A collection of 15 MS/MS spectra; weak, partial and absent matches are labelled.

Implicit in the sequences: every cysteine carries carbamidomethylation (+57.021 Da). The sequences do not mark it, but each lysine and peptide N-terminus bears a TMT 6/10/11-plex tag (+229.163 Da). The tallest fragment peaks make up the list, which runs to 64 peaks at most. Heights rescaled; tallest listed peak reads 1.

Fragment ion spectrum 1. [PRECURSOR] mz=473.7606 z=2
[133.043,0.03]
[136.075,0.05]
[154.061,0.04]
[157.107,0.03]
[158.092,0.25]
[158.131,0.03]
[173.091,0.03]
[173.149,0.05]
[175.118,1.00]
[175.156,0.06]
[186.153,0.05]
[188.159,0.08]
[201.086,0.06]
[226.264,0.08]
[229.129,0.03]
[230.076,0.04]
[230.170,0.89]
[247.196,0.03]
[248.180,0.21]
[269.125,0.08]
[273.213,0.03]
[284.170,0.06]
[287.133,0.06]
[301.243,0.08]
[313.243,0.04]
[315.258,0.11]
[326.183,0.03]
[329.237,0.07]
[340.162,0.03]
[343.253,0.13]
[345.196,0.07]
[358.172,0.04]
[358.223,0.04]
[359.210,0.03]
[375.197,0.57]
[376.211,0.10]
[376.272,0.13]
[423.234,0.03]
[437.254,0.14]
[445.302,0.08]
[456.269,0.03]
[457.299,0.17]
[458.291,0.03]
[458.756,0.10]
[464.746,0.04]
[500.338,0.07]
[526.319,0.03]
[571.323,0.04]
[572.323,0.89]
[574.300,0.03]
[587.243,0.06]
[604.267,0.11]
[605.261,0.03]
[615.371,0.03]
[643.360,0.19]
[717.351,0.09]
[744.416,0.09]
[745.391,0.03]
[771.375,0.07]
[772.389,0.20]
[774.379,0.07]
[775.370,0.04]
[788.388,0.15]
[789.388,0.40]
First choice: unidentified

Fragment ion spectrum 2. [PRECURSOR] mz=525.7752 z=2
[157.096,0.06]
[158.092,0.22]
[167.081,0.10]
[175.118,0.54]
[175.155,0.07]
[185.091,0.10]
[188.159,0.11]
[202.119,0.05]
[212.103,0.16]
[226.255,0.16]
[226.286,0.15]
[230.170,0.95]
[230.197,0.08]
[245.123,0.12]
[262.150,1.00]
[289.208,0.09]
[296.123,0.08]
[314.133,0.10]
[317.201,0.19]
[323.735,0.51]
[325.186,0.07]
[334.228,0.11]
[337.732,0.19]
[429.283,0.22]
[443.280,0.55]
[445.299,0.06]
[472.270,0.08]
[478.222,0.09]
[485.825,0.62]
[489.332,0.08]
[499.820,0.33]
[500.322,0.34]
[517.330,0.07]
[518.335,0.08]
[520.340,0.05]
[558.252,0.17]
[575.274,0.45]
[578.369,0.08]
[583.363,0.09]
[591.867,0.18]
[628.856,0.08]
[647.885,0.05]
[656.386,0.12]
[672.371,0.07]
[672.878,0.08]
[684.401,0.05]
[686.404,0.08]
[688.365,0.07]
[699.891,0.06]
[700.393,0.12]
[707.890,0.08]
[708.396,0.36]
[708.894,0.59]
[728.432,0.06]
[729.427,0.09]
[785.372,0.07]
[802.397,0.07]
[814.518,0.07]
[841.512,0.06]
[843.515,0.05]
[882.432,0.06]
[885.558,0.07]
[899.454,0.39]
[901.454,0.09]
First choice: unassigned

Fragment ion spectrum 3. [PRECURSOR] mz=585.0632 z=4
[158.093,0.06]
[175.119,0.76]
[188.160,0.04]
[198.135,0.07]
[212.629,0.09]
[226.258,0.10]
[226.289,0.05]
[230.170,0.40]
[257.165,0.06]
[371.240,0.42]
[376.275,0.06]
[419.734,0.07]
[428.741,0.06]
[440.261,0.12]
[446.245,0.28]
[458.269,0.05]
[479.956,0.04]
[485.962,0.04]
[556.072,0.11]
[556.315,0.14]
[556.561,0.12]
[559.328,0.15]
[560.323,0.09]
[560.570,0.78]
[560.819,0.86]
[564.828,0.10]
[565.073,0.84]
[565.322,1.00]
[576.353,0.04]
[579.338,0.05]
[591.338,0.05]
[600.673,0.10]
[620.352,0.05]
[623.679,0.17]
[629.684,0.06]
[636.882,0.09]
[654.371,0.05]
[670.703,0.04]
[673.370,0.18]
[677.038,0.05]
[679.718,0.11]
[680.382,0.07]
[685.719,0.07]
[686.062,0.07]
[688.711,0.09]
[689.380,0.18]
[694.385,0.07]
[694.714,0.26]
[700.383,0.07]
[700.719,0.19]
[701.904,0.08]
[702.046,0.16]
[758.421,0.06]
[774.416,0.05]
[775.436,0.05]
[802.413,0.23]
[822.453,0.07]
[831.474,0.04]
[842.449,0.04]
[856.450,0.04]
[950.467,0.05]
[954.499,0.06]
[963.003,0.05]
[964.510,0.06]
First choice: not identified

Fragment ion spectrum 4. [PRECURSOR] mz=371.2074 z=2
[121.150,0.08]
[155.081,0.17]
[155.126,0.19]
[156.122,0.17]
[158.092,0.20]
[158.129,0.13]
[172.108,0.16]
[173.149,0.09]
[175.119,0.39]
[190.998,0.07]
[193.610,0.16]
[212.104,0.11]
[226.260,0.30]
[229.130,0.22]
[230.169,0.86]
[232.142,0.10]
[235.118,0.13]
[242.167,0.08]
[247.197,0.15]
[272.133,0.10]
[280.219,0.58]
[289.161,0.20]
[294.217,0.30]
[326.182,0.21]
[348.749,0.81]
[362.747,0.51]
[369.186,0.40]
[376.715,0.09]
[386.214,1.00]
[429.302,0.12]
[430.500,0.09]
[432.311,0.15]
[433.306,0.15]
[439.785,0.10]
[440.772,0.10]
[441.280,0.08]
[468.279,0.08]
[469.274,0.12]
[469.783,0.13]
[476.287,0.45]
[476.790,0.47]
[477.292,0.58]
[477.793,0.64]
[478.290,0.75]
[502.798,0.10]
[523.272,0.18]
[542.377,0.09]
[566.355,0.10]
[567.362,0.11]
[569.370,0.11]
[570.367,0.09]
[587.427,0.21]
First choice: unassigned

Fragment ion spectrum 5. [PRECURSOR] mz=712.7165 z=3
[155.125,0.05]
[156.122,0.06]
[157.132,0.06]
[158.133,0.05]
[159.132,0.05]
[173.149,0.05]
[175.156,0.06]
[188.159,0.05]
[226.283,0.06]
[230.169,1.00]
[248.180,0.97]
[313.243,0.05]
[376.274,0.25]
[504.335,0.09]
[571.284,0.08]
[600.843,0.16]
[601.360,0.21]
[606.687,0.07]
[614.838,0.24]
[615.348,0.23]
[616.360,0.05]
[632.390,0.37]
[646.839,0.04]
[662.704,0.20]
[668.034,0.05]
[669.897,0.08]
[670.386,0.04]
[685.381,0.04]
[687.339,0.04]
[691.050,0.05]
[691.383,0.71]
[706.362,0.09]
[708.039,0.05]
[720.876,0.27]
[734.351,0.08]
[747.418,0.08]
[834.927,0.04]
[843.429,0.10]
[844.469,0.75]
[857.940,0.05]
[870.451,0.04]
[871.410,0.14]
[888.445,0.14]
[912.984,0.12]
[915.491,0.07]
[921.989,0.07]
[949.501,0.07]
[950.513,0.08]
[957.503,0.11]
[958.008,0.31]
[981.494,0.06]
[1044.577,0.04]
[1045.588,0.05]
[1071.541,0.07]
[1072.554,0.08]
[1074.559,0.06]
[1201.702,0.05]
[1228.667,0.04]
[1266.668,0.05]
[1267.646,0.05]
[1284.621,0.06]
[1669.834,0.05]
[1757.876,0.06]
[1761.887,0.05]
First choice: unidentified

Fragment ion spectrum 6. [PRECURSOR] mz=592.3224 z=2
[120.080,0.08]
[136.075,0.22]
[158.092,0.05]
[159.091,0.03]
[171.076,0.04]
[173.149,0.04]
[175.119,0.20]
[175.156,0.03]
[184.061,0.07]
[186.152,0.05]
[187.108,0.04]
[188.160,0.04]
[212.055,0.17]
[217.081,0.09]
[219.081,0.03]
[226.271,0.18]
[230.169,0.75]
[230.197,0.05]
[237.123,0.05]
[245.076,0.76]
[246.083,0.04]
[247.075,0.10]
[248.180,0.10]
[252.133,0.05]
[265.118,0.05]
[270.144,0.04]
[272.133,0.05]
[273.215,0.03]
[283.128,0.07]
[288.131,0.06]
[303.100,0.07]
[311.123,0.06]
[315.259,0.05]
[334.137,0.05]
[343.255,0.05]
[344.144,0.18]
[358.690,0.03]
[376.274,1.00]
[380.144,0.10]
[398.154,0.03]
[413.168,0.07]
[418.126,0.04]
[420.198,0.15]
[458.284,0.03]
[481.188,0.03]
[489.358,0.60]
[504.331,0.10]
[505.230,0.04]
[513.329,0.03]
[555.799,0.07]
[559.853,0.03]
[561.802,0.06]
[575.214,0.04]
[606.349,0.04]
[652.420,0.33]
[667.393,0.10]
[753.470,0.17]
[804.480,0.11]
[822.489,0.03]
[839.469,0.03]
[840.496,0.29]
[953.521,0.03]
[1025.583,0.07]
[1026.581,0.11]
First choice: unidentified

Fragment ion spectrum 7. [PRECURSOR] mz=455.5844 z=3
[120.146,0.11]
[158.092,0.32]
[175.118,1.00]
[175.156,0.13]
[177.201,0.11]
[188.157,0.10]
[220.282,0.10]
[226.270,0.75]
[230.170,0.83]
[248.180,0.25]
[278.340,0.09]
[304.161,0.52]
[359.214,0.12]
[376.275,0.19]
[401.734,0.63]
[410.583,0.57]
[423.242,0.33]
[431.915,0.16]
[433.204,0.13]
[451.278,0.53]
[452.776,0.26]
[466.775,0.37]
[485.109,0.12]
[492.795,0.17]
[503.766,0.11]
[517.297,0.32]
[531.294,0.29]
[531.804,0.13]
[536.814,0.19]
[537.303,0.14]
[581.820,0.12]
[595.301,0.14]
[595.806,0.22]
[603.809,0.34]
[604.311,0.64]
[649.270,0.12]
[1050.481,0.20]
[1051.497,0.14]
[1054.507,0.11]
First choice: EKSEEER, 85%
Peak annotations:
mz,ion
158.092,y1-NH3+
175.118,y1+
230.170,tag ion
304.161,y2+
359.214,b1+
433.204,y3+
466.775,b4++
503.766,y6++
531.294,b5++
649.270,y5+

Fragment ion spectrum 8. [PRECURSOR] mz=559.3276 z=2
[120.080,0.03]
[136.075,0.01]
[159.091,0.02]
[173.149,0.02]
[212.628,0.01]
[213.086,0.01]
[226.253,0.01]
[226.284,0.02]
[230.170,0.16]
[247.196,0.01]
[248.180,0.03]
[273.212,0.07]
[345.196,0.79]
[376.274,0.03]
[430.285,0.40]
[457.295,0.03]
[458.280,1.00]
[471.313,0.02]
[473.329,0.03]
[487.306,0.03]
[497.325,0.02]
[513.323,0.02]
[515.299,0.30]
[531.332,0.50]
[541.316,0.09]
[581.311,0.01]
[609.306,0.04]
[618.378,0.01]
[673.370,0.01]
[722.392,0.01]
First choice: no reliable match

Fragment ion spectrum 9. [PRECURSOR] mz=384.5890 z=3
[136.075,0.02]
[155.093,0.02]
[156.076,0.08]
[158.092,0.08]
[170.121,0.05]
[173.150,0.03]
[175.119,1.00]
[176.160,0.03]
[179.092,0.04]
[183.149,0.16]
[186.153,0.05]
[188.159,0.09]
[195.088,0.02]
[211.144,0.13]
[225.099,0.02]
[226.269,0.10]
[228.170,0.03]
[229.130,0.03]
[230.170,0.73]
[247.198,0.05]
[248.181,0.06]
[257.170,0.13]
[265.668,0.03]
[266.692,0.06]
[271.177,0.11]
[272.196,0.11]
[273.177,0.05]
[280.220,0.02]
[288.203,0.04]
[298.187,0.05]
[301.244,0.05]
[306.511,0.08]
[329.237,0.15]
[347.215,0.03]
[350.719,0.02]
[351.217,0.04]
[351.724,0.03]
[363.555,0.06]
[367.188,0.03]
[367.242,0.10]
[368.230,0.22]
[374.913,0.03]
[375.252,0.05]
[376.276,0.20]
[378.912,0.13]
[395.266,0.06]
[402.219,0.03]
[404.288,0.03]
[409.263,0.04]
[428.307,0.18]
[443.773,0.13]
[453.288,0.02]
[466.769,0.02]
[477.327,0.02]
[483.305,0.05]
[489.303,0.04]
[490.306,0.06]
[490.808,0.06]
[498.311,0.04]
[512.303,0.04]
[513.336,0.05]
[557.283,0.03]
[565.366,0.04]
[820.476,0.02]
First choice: no reliable match

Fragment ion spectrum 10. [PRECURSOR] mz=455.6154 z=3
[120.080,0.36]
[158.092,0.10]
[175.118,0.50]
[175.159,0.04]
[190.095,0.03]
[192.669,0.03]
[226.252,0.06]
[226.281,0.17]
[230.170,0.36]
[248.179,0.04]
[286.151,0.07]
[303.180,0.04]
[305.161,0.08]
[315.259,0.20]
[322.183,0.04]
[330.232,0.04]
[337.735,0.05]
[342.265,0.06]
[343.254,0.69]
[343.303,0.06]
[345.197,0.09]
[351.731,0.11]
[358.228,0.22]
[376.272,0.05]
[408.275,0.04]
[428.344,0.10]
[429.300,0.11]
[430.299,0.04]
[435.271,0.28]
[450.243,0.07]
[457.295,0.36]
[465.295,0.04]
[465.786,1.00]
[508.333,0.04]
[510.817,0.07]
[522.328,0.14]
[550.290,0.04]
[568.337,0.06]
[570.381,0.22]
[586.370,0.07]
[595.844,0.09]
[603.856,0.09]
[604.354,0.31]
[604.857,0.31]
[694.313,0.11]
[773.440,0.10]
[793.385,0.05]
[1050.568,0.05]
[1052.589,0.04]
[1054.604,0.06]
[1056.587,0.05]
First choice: DKLDIFR, 95%
Peak annotations:
mz,ion
120.080,imm(F)
158.092,y1-NH3+
175.118,y1+
230.170,tag ion
305.161,y2-NH3+
322.183,y2+
345.197,b1+
351.731,b2++
408.275,b3++
435.271,y3+
465.786,b4++
510.817,y6++
522.328,b5++

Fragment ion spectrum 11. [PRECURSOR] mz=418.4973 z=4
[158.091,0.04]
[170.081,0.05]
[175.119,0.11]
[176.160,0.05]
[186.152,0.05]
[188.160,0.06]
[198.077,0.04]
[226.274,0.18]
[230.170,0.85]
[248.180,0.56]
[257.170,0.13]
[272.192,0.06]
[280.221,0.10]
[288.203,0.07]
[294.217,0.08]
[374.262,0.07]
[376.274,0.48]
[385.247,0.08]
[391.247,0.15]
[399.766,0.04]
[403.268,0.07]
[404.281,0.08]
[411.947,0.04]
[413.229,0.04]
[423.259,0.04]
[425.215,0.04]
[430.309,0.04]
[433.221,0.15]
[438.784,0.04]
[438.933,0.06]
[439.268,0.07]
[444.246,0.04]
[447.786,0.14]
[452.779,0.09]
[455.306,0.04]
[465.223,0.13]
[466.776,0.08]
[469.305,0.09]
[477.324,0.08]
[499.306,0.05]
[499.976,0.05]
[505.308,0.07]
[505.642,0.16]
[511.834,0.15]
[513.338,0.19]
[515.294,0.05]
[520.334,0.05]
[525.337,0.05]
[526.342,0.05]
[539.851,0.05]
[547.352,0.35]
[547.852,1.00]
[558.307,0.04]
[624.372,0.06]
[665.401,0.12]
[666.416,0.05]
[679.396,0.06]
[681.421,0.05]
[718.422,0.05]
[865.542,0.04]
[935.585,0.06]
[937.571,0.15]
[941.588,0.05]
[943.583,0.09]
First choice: KEESPEHK, 90%
Peak annotations:
mz,ion
230.170,tag ion
257.170,y2++
294.217,b1++
376.274,y1+
423.259,b3++
466.776,b4++
513.338,y2+

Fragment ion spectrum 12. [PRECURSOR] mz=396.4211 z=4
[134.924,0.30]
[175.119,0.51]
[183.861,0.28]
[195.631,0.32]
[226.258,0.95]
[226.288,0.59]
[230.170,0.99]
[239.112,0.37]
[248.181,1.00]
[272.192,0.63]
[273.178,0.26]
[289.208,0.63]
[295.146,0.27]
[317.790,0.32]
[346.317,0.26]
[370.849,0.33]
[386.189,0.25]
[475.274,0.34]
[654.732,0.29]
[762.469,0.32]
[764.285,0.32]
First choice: no reliable match

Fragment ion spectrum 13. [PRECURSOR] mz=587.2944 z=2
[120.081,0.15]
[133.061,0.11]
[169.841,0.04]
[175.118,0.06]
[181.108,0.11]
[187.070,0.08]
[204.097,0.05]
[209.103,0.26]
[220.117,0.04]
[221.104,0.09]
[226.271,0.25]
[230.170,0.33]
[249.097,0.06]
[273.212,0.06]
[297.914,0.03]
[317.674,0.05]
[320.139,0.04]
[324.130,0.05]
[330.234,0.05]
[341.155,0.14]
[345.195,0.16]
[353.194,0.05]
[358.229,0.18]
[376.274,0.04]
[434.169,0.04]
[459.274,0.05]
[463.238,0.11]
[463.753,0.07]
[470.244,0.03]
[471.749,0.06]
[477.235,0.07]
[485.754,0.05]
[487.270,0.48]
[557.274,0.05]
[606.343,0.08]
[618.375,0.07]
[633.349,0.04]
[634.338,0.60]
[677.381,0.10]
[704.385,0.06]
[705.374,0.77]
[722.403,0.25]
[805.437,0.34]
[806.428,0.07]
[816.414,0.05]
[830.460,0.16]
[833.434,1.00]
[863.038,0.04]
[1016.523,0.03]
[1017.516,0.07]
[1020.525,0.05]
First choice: unidentified

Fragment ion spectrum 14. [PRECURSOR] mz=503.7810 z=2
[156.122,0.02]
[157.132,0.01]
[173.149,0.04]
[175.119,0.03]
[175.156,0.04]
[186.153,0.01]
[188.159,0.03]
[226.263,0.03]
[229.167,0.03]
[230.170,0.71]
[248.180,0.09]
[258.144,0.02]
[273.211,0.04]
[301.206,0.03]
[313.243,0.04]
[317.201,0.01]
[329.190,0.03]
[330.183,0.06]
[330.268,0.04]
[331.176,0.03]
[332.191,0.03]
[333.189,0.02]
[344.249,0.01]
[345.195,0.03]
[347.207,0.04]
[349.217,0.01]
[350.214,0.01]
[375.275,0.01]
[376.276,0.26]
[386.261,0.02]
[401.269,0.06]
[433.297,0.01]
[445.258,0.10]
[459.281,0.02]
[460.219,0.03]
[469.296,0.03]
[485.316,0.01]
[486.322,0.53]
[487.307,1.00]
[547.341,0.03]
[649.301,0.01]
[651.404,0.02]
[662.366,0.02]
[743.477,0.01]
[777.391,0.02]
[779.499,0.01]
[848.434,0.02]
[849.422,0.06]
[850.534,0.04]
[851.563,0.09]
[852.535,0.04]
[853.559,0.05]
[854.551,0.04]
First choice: no reliable match

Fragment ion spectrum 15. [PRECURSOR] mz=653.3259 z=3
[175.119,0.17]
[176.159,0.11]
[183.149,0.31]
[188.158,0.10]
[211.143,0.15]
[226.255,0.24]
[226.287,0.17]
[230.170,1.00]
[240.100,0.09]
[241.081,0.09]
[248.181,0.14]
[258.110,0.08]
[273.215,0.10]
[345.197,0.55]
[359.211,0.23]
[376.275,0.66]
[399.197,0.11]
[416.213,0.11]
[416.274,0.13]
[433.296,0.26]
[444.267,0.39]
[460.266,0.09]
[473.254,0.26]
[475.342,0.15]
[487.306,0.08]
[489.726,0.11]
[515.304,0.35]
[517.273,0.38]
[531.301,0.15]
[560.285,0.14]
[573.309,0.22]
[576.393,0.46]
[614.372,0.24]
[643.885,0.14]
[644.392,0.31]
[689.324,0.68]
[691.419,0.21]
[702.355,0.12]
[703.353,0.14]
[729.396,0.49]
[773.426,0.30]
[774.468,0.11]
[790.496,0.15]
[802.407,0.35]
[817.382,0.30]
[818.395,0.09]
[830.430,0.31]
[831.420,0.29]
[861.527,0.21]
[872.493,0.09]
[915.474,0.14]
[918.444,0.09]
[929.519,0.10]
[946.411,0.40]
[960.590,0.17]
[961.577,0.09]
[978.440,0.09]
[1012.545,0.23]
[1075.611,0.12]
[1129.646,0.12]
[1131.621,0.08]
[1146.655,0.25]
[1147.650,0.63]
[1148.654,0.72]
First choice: NESEQEPLLGDTPGSR, 95%
Peak annotations:
mz,ion
175.119,y1+
230.170,tag ion
399.197,y4-NH3+
473.254,b2+
517.273,y5+
560.285,b3+
689.324,b4+
802.407,y8+
817.382,b5+
915.474,y9+
1012.545,y10+

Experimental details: The sample is from Homo sapiens. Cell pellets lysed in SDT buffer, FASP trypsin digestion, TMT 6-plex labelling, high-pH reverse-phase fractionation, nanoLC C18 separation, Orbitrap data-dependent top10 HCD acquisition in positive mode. The sample: strain: SaOS-2; material: osteosarcoma cells; tmt mix: MST4 overexpression and empty vector control, three replicates each. Protease used: trypsin. MS/MS on Orbitrap Fusion, fragmentation by HCD.